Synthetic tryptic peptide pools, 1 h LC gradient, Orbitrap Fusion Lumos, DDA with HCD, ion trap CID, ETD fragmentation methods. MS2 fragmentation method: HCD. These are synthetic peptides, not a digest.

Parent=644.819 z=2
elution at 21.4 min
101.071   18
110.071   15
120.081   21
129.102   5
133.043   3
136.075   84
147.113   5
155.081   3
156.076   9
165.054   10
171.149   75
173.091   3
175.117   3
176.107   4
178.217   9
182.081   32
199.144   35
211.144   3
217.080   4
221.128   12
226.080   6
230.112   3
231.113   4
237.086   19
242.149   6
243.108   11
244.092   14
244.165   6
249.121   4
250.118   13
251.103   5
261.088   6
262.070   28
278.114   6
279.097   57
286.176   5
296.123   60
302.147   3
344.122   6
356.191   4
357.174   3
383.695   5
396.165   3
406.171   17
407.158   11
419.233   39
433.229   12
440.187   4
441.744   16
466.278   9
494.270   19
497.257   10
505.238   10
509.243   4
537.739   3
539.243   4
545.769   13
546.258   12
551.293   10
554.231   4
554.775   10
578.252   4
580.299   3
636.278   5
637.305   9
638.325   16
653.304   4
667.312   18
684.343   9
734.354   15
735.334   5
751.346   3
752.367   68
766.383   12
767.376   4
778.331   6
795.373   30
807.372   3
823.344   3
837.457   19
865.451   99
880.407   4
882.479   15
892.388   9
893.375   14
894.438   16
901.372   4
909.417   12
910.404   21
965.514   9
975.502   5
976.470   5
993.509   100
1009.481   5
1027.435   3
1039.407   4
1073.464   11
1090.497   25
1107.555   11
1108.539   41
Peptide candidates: {"VVSAHGSNLQNY": 0.99}
Monoisotopic mass: 1287.6208 Da
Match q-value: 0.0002
Termini: one end was not made by the enzyme
Marked peaks:
- 182.081: y1 +Y
- 296.123: y2 +N
- 1090.497: y10
- 199.144: b2 +VV
- 286.176: b3 +S
- 494.270: b5 +AH
- 551.293: b6 +G
- 638.325: b7 +S
- 752.367: b8 +N
- 865.451: b9 +L
- 433.229: b9(2+)
- 993.509: b10 +Q
- 497.257: b10(2+)
- 1107.555: b11 +N
- 278.114: y2-H2O
- 279.097: y2-NH3
- 406.171: y3-H2O
- 407.158: y3-NH3
- 778.331: y7-NH3
- 1073.464: y10-NH3
- 734.354: b8-H2O
- 735.334: b8-NH3
- 975.502: b10-H2O
- 171.149: a2
- 466.278: a5
- 837.457: a9
- 965.514: a10
- 242.149: int LQ
- 243.108: int QN
- 356.191: int NLQ
- 396.165: int HGSN
- 101.071: imm. Q
- 110.071: imm. H
- 136.075: imm. Y